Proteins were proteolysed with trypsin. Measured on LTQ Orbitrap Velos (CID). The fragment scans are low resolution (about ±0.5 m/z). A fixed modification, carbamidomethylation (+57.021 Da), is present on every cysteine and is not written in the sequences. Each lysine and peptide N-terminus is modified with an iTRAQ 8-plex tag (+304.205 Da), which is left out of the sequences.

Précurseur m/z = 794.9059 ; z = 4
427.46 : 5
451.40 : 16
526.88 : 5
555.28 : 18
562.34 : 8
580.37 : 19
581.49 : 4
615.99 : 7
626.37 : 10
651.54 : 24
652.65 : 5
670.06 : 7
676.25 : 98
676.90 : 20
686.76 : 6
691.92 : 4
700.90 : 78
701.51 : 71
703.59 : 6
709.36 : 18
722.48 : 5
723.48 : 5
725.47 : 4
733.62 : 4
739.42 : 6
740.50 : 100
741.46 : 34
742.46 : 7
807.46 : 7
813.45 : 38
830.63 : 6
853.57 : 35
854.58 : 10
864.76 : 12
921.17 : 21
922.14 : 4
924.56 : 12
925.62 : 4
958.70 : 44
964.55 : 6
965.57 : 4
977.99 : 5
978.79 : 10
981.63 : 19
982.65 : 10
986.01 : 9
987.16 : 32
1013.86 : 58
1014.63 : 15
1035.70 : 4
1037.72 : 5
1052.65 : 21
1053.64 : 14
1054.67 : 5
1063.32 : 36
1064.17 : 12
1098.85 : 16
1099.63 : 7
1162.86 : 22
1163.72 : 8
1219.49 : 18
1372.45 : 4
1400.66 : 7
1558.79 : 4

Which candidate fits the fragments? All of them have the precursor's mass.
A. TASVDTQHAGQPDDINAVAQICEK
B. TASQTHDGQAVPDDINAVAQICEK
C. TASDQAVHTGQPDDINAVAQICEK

B, sequence TASQTHDGQAVPDDINAVAQICEK.

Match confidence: 0.99
Fragment matches: y4 2+ at 427.46, y1 at 451.40, y6 2+ at 526.88, y2-H2O at 562.34, y2 at 580.37, y2 iso1 at 581.49, b9 2+ at 615.99, b10 2+ at 651.54, b11 2+ at 700.90, y3-H2O at 722.48, y10 2+ at 725.47, y3 at 740.50, y3 iso1 at 741.46, y4 at 853.57, y4 iso1 at 854.58, b14 2+ at 864.76, b15 2+ at 921.17, y23 3+ at 924.56, y5-NH3 at 964.55, y5-NH3 iso1 at 965.57, b16 2+ at 977.99, y5 at 981.63, y5 iso1 at 982.65, b17 2+ at 1013.86, y6-NH3 at 1035.70, y6 at 1052.65, y6 iso1 at 1053.64, b18 2+ at 1063.32, b19 2+ at 1098.85, b20 2+ at 1162.86, b21 2+ at 1219.49, b11 at 1400.66